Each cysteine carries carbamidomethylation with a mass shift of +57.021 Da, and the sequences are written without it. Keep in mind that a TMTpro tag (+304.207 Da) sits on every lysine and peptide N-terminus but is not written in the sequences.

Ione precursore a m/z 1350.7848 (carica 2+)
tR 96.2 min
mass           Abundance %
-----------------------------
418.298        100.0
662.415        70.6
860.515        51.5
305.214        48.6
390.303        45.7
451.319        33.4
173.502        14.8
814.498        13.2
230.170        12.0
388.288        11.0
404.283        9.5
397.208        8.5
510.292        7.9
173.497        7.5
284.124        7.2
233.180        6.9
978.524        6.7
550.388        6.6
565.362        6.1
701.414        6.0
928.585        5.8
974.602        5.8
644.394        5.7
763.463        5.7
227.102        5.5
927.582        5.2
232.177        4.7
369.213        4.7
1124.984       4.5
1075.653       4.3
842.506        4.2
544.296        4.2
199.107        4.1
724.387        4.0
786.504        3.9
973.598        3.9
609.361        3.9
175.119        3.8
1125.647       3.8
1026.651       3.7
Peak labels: 451.319 = y(1) +K; 565.362 = y(2) +N; 662.415 = y(3) +P; 763.463 = y(4) +T; 860.515 = y(5) +P; 973.598 = y(6) +I; 418.298 = b(1) +I; 644.394 = b(3) +PE; 701.414 = b(4) +G; 814.498 = b(5) +I; 927.582 = b(6) +L; 1026.651 = b(7) +V; 842.506 = y(5)-H2O; 390.303 = a(1); 786.504 = a(5); 199.107 = int. PT; 227.102 = int. PE; 284.124 = int. PEG; 397.208 = int. PEGI; 510.292 = int. PEGIL; 609.361 = int. PEGILV; 305.214 = whole tag; 928.585 = b(6) M+1
Best match: IPEGILVDSDGLITIPTPNK
How sure: 99%
Mods: only the fixed ones
Formula: C110[13C]14H208N24[15N]4O37
Monoisotopic mass: 2699.5606 Da
Mass error: -2.1 ppm
Backbone bonds with an ion: 12 of 19
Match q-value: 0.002
Protein: Elongation factor-like GTPase 1 (Efl1, A6JCK4)
Residues: 728-747
Organism: Rattus norvegicus
Stretches of unproven order: P2-E3, D8-T14

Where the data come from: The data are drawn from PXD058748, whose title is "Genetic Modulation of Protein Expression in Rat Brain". The sample derives from Rattus norvegicus. Sample conditions: material: whole brain. Proteolysis: trypsin. Which instrument and fragmentation? Orbitrap Fusion and HCD.